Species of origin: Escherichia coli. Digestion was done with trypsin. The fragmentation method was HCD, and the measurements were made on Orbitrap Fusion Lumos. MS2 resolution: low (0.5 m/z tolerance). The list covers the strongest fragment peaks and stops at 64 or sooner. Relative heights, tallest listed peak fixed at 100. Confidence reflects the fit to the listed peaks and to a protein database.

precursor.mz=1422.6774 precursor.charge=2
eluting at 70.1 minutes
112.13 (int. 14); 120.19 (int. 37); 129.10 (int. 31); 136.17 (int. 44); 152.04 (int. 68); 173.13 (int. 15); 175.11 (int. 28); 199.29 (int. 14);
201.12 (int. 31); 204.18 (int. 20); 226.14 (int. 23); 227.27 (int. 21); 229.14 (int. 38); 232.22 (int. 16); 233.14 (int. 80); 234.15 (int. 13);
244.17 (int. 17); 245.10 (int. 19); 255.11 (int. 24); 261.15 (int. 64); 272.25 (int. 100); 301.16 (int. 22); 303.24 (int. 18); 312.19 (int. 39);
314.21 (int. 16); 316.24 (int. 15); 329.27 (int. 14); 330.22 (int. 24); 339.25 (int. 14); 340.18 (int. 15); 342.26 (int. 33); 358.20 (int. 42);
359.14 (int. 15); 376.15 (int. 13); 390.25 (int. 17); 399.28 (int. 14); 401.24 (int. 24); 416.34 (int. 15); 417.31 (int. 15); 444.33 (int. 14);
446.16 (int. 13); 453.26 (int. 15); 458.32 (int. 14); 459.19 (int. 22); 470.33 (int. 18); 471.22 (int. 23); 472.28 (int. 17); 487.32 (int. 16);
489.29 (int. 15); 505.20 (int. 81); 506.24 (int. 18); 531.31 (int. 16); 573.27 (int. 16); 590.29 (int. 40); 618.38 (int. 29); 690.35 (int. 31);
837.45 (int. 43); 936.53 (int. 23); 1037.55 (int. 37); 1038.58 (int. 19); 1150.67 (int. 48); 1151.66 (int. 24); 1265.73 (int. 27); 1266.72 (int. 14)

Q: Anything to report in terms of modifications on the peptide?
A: Yes, specifically carbamidomethylation on C20.

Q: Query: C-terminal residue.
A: R (arginine).

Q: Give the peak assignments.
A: 272.25 y2 | 505.20 b4 | 233.14 a2 | 261.15 b2 | 1150.67 y9 | 837.45 y6 | 1037.55 y8 | 690.35 y5 | 618.38 b5 | 175.11 y1 | 1265.73 y10 | 255.11 y2-NH3 | 1151.66 y9 isotope | 401.24 y3 | 936.53 y7 | 1038.58 y8 isotope | 506.24 b4 isotope | 390.25 b3 | 487.32 b4-H2O | 1266.72 y10 isotope

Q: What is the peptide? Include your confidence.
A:
- FIEDLLDKSDAANFDITVFC(+57.02)EEPR (confident, 99%)

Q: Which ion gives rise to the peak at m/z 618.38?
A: m/z 618.38 is assigned as b5, that is, the first 5 residues (FIEDL), charge 1+.